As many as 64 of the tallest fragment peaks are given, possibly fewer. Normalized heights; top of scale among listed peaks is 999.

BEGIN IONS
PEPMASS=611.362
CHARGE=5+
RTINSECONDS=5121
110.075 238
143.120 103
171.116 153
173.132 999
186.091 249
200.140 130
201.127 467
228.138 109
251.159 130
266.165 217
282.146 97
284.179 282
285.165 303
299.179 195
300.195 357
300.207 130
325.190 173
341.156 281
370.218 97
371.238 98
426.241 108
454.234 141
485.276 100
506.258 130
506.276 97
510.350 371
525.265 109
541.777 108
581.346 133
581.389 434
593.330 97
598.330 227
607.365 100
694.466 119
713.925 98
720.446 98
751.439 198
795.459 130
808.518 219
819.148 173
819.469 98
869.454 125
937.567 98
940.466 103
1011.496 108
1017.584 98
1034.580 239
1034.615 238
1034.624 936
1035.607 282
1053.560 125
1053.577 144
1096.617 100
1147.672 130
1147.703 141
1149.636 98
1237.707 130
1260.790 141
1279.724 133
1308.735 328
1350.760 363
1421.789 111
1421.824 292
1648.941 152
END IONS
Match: SLVANLAAANNFKLDHLLLPENLALLHK - high
Modifications: none | Formula: C140H230N38O38 | Calculated mass: 3051.7233 Da | Bonds covered: 15 of 27 | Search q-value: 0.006 | Protein's organism: Chlamydomonas reinhardtii | Residues the ladder does not order: S1-L2, A8-L17, H27-K28
Matched peaks:
m/z 284.179: y2
m/z 510.350: y4
m/z 581.389: y5
m/z 694.466: y6
m/z 808.518: y7
m/z 937.567: y8
m/z 1034.615: y9
m/z 1147.672: y10
m/z 1260.790: y11
m/z 795.459: y21+++
m/z 819.148: y22+++
m/z 201.127: b2
m/z 300.195: b3
m/z 371.238: b4
m/z 485.276: b5
m/z 598.330: b17+++
m/z 266.165: y2-H2O
m/z 1017.584: y9-NH3
m/z 581.346: b6-NH3
m/z 173.132: a2
m/z 454.234: int LPEN
m/z 110.075: immonium H

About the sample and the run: The material is from Chlamydomonas reinhardtii. Recorded for this sample: strain: CC-2895 6145c mt-; genotype: wild type; material: cells; medium: Tris-acetate-phosphate (TAP); time: mid-log phase; treatment: N-propargylmaleimide labelling. Proteins were proteolysed with trypsin. Spectra were acquired on TripleTOF 5600.